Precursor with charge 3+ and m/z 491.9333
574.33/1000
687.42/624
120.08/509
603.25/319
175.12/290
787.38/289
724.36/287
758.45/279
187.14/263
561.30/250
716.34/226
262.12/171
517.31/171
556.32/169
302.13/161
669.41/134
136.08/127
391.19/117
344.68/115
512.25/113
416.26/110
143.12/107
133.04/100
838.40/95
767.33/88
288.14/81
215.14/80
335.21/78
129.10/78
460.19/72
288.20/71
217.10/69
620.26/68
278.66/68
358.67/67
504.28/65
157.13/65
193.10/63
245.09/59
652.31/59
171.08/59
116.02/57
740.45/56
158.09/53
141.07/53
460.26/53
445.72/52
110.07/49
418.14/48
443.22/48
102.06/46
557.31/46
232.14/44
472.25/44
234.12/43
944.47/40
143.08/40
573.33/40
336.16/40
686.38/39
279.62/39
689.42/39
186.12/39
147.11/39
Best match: (cam)-KEQC(cam)LALGTQLR (confidence 0.40); alternatively KE(cam)QC(cam)LALGTQLR (confidence 0.25); alternatively K(cam)EQC(cam)LALGTQLR (confidence 0.20); alternatively anything else (confidence 0.15)
Annotation, assuming the first: 175.12 (y1 +R) | 288.20 (y2 +L) | 416.26 (y3 +Q) | 517.31 (y4 +T) | 574.33 (y5 +G) | 687.42 (y6 +L) | 758.45 (y7 +A) | 186.12 (b1 +(cam)-K) | 443.22 (b3 +EQ) | 603.25 (b4 +C(cam)) | 302.13 (b4^2) | 716.34 (b5 +L) | 358.67 (b5^2) | 787.38 (b6 +A) | 158.09 (y1-17) | 556.32 (y5-18) | 278.66 (y5-18^2) | 669.41 (y6-18) | 335.21 (y6-18^2) | 740.45 (y7-18) | 418.14 (int. EQC(cam)) | 102.06 (immonium E) | 133.04 (immonium C(cam))

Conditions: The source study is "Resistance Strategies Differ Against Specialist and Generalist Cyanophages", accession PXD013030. Sample conditions: organism: Synechococcus; treatment: cyanophage infection. Proteins were subjected to digestion with trypsin. Mass spectrometer Q Exactive, fragmentation HCD.